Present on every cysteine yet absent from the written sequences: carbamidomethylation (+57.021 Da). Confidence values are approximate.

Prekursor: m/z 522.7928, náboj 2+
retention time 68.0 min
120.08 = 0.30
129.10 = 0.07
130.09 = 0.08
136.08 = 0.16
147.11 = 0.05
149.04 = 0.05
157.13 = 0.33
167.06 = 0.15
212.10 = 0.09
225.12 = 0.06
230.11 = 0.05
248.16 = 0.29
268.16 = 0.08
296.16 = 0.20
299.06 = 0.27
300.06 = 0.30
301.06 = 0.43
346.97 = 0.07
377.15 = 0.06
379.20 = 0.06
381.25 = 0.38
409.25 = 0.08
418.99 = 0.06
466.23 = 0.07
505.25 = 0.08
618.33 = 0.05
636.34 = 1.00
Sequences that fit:
* (pyro)-QLAIIGSMTK | 0.99
Molecular formula: C46H81N11O14S; Theoretical neutral mass: 1043.5685 Da; Explained intensity: 54%; Cleavages seen: 7 of 9; Species: Brucella abortus; Precursor neutral mass: 1043.571 Da
Fragment assignments:
120.08 = 0.30 = ?
129.10 = 0.07 = y(1)-H2O
130.09 = 0.08 = y(1)-NH3
136.08 = 0.16 = ?
147.11 = 0.05 = y(1)
149.04 = 0.05 = ?
157.13 = 0.33 = ?
167.06 = 0.15 = ?
212.10 = 0.09 = ?
225.12 = 0.06 = b(2)
230.11 = 0.05 = ?
248.16 = 0.29 = y(2)
268.16 = 0.08 = a(3)
296.16 = 0.20 = b(3)
299.06 = 0.27 = ?
300.06 = 0.30 = ?
301.06 = 0.43 = ?
346.97 = 0.07 = ?
377.15 = 0.06 = int. GSMT
379.20 = 0.06 = y(3)
381.25 = 0.38 = a(4)
409.25 = 0.08 = b(4)
418.99 = 0.06 = ?
466.23 = 0.07 = y(4)
505.25 = 0.08 = y(5)-H2O
618.33 = 0.05 = y(6)-H2O
636.34 = 1.00 = y(6)

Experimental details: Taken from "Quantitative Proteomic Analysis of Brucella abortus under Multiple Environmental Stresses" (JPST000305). Sample from Brucella abortus. Sample details: strain: 104-M; material: cells. Peptides were generated by digestion with trypsin. The experiment used Q Exactive as its mass spectrometer.